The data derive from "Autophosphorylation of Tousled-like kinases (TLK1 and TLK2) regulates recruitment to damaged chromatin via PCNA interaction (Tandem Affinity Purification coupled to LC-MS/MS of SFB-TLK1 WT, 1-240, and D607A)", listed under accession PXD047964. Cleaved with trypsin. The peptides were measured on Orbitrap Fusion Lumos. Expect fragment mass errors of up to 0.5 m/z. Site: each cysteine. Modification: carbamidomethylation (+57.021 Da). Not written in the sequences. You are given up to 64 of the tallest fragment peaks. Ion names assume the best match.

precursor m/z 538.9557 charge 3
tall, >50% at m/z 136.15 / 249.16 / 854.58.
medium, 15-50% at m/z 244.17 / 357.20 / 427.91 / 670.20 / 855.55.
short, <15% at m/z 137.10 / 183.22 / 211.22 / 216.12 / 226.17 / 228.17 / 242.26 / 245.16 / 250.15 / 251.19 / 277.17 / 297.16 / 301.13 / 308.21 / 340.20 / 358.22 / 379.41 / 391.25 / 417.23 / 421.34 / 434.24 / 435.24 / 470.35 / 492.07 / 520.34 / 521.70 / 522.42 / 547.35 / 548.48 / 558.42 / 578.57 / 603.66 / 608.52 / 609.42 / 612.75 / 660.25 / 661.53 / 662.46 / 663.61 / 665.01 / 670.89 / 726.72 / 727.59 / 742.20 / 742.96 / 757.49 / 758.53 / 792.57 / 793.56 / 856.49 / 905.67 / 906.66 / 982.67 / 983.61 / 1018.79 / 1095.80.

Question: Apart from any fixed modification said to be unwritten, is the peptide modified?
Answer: No, none to report.

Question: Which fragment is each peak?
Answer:
ion	m/z
imm. Y	136.15
a2+	249.16
b2+	277.17
y2+	297.16
y6++	379.41
b3+	391.25
y7++	427.91
y3+	434.24
y3+ 13C	435.24
y8++	492.07
b4+	520.34
y4+	547.35
y11++	670.20
y12++	726.72
y6+	757.49
y6+ 13C	758.53
y7+	854.58
y7+ 13C	855.55
y8+	982.67
y8+ 13C	983.61
y9+	1095.80

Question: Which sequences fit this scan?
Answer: YLNEIKPPIIHYD, 0.99